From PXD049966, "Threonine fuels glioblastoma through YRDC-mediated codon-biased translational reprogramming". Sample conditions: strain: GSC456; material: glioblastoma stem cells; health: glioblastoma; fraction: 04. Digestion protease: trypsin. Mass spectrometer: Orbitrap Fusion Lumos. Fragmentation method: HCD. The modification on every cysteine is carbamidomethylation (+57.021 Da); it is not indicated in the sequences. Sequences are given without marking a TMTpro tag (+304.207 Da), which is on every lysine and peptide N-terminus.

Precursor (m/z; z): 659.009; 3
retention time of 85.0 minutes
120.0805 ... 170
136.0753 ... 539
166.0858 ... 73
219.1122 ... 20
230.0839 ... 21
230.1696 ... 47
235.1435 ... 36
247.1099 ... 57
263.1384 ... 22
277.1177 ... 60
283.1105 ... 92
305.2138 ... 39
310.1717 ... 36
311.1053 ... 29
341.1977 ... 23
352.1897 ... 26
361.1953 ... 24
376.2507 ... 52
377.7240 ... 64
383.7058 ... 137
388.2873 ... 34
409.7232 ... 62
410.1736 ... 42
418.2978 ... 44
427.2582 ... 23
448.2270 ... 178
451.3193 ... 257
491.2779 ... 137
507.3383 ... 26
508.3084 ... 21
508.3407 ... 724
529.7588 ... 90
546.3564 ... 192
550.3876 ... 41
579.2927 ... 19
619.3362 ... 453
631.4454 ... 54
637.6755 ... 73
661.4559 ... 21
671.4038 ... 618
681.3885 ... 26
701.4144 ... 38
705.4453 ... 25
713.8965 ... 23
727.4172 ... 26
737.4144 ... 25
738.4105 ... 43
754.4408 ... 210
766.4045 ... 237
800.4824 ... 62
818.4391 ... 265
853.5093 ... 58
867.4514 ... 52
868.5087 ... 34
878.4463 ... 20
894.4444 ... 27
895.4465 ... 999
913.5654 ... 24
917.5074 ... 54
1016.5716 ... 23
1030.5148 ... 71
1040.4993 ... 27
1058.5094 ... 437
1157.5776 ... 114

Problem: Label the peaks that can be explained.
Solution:
* 451.3193 = y1
* 508.3407 = y2
* 671.4038 = y3
* 818.4391 = y4
* 409.7232 = y4^2
* 917.5074 = y5
* 376.2507 = b1
* 491.2779 = b2
* 619.3362 = b3
* 766.4045 = b4
* 895.4465 = b5
* 1058.5094 = b6
* 1157.5776 = b7
* 754.4408 = y4-CH4SO
* 377.7240 = y4-CH4SO^2
* 853.5093 = y5-CH4SO
* 1016.5716 = y6-CH4SO
* 1040.4993 = b6-H2O
* 738.4105 = a4
* 867.4514 = a5
* 1030.5148 = a6
* 637.6755 = parent-CH4SO^3
* 235.1435 = int. YV-CO
* 247.1099 = int. VM[+15.9949]
* 263.1384 = int. YV
* 277.1177 = int. FE
* 283.1105 = int. M[+15.9949]Y-CO
* 311.1053 = int. M[+15.9949]Y
* 410.1736 = int. YVM[+15.9949]
* 120.0805 = F immonium
* 136.0753 = Y immonium
* 305.2138 = intact tag

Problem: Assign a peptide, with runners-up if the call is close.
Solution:
  ADQFEYVM[+15.9949]YGK (0.99)